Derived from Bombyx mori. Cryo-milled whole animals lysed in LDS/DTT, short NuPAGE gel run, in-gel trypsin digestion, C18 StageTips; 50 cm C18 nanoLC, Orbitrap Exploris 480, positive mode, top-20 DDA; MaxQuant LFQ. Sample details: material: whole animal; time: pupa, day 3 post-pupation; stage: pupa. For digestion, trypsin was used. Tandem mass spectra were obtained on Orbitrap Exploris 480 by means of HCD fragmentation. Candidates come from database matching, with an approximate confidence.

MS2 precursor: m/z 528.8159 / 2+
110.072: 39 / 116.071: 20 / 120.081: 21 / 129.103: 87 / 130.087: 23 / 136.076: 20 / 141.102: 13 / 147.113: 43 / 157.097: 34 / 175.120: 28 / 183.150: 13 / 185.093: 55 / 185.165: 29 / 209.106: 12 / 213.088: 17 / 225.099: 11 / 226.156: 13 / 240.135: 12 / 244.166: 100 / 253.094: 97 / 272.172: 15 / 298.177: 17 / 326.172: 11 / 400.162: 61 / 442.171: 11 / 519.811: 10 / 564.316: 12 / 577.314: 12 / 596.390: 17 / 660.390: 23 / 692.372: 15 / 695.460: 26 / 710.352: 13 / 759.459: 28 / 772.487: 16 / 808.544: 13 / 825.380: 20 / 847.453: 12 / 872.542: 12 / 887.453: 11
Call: SPIVLM(ox)RPK (very strong)
Modified residues: oxidation on M6
Intensity explained: 48%
Cleavages seen: 5 of 8
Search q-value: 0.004
Observed mass: 1055.617 Da
Stretches of unproven order: S1-P2, L5-R7
Labelled peaks:
y2: 244.166
y1-H2O: 129.103
b2: 185.093
y1: 147.113
a2: 157.097
y6: 759.459
y6-CH4SO: 695.460
y1-NH3: 130.087
y5: 660.390
y5-CH4SO: 596.390
b3: 298.177
y7-CH4SO: 808.544
y2-H2O: 226.156
y7: 872.542
precursor-H2O^2: 519.811